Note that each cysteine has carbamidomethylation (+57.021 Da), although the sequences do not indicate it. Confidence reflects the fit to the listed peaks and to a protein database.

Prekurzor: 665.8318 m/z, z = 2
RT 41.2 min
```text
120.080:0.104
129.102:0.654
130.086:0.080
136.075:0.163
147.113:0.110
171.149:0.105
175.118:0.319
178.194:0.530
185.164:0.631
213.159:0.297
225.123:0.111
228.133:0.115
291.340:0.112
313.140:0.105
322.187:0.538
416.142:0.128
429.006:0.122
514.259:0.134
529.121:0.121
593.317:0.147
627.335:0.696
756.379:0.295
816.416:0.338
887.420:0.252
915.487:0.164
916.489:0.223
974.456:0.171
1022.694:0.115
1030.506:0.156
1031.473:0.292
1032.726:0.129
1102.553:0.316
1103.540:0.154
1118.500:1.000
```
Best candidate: VLSGSMEPAFHR
ID confidence: 99%
Could also be: none
Theoretical neutral mass: 1329.6500 Da
Precursor error: -0.7 ppm
Explained intensity: 45%
Neutral mass: 1329.649 Da
Annotation: {"imm. F": 120.08, "y1": 175.12, "a2": 185.16, "b2": 213.16, "y5": 627.34, "y6": 756.38, "y7": 887.42, "y8": 974.46, "y9": 1031.47, "y10": 1118.50}

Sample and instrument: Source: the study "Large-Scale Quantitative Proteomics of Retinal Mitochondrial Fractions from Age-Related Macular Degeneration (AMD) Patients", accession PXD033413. The sample was prepared from Homo sapiens. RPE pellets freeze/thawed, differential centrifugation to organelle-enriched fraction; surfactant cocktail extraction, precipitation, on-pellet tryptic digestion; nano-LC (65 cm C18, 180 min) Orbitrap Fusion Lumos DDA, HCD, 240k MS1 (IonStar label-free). Experimental condition: material: retinal pigment epithelium, organelle-enriched fraction; clinical group: early AMD (Minnesota Grading System stage 2). Enzyme: trypsin. Run on Orbitrap Fusion Lumos.